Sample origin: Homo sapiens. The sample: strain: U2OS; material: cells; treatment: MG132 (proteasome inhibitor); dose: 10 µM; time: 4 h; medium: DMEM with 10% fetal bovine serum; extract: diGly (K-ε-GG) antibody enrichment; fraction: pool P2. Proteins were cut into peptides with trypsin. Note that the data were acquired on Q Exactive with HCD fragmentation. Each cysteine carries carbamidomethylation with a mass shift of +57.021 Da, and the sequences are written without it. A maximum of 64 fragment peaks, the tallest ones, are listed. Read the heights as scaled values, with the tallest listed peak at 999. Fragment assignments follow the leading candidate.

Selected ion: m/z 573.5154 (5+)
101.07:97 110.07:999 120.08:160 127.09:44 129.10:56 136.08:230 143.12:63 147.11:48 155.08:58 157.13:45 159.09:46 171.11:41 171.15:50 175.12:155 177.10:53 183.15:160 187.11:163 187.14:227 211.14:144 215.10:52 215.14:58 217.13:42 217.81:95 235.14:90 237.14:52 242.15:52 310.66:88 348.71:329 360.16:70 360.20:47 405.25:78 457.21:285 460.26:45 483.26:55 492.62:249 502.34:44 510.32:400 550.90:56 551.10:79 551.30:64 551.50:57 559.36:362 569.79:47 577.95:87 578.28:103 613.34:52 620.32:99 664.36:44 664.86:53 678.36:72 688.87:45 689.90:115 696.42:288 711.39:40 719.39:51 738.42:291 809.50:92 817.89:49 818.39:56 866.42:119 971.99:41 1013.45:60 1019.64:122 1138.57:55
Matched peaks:
101.07  Imm-Q
110.07  Imm-H
120.08  Imm-F
127.09  int(PG-CO)
136.08  Imm-Y
155.08  int(PG)
175.12  y1
183.15  a2
187.14  int(TL-CO)
211.14  b2
215.14  int(TL)
237.14  int(HV)
242.15  int(IQ)
348.71  y6^2
360.16  int(PFD)
405.25  y7^2
457.21  int(PPFD)
460.26  y12^3
483.26  int(PGSIQ)
492.62  y13^3
502.34  y4
510.32  y9^2
550.90  y25^5
551.10  y25^5 iso1
551.30  y25^5 iso2
551.50  y25^5 iso3
559.36  y5
620.32  int(PGSIQH)
689.90  y12^2
696.42  y6
738.42  y13^2
809.50  y7
1019.64  y9
Sequence: LPGSIQHVYGAQHPPFDPLLHGTLLR
Confidence: 90%
Competing matches: none close
PTMs: none
Chemical formula: C133H203N37O34
Cleavages seen: 10 of 25
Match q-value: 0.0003
Source protein: TBC1 domain family member 22A (TBC1D22A, Q8WUA7)
Location: 18-43
Organism: Homo sapiens
Measured neutral mass: 2862.541 Da
Stretches of unproven order: G3-H13, P15-D17, P18-L19, T23-L25